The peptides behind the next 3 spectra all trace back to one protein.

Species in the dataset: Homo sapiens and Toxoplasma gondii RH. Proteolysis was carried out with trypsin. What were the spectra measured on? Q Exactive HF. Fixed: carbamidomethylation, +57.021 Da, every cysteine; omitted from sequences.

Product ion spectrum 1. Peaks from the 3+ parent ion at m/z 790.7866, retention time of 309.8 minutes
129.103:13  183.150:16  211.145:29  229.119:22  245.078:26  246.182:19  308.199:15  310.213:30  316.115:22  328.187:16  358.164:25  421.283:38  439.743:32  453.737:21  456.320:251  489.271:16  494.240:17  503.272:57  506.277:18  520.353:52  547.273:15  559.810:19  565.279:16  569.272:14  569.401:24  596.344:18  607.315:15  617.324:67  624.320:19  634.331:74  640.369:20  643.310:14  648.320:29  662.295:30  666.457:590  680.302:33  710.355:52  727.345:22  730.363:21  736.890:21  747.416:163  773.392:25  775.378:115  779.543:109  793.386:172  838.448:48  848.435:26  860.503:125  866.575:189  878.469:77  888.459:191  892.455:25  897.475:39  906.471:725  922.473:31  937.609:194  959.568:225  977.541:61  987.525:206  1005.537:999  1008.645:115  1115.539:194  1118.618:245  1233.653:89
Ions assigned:
1005.537 → b10
906.471 → b9
666.457 → y6
456.320 → y4
1118.618 → b11
987.525 → b10-H2O
937.609 → y9
888.459 → b9-H2O
866.575 → y8
793.386 → b8
775.378 → b8-H2O
1008.645 → y10
779.543 → y7
1233.653 → b12
617.324 → b12++
977.541 → a10
503.272 → b10++
520.353 → int. PLPIV
421.283 → int. IPLP
680.302 → b7
310.213 → int. PIV
662.295 → b7-H2O
211.145 → int. IP
245.078 → int. DE
892.455 → b18-H2O++
358.164 → int. IDE
569.401 → y5
229.119 → int. DL
316.115 → int. DEA
453.737 → b9++
246.182 → y2
559.810 → b11++
494.240 → b5
328.187 → int. VID
565.279 → b6
183.150 → int. IP-CO
308.199 → int. PLP
129.103 → y1-H2O
Sequence: EGLGHADLLVIDEAASIPLPIVK
Probability: 99%

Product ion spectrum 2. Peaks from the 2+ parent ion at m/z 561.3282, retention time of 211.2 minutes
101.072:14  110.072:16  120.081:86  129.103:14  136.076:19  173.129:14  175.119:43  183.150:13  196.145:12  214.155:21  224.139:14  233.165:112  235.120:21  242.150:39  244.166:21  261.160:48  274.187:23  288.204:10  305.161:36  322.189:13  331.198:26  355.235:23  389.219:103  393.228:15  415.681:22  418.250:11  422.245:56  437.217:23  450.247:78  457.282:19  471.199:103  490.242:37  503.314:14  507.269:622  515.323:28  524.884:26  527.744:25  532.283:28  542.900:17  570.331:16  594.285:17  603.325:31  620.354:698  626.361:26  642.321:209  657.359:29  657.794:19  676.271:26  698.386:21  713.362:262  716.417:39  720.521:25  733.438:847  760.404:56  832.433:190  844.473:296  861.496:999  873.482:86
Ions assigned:
861.496 → y8
733.438 → y7
620.354 → y6
507.269 → y5
844.473 → y8-NH3
233.165 → a2
389.219 → b3
120.081 → Imm-F
450.247 → y4
261.160 → b2
175.119 → y1
716.417 → y7-NH3
242.150 → int. LQ
490.242 → y5-NH3
305.161 → y2-NH3
603.325 → y6-NH3
355.235 → int. LQL
214.155 → int. LQ-CO
393.228 → y3
101.072 → Imm-Q
322.189 → y2
Sequence: FLQLLGGAFR
Probability: 99%

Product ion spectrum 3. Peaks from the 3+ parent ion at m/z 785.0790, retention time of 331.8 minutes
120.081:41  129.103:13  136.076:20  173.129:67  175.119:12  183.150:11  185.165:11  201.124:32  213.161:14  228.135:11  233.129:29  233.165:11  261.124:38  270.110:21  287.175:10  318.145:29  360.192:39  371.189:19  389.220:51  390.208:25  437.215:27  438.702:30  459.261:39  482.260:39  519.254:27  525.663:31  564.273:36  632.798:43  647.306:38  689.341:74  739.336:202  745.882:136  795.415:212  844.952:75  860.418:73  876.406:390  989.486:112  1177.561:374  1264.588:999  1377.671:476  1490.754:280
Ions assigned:
1264.588 → y12
1377.671 → y13
876.406 → y8
1177.561 → y11
1490.754 → y14
795.415 → y15++
739.336 → y7
745.882 → y14++
989.486 → y9
844.952 → y16++
689.341 → y13++
173.129 → a2
632.798 → y12++
120.081 → Imm-F
459.261 → int. PYVV
360.192 → int. PYV
261.124 → int. PY
201.124 → b2
438.702 → y8++
233.129 → int. PY-CO
318.145 → int. GPY
519.254 → y5
390.208 → y4
136.076 → Imm-Y
213.161 → int. VL
175.119 → y1
185.165 → int. VL-CO
Sequence: SLFGPYVVLLSSTIHGYEGTGR
Probability: 99%

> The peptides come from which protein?
RNA cytidine acetyltransferase (BN1205_071125, V4YZY2, Toxoplasma gondii).

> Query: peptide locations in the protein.
EGLGHADLLVIDEAASIPLPIVK (449-471), SLFGPYVVLLSSTIHGYEGTGR (472-493), FLQLLGGAFR (942-951).

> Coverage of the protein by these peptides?
4% of the protein: 55 of 1247 residues.